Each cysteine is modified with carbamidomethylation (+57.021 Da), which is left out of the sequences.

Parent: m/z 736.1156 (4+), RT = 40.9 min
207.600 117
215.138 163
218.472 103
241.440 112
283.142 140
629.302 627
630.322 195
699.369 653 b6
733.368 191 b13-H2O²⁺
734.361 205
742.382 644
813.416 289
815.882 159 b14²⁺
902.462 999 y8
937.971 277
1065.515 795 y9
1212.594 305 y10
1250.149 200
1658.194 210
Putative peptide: RKDLADPDWLDASFVFYDENANLVK
Confidence: 60%
Other contenders: something unlisted (40%)
Neutral mass: 2940.433 Da

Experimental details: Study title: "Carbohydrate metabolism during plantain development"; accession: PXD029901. The biological source of the sample is Musa AAB Group. Experimental condition: material: fruit pulp; extract: phenol extraction, ammonium acetate precipitation, tryptic digest. The protein sample was treated with trypsin for digestion. Run on Q Exactive.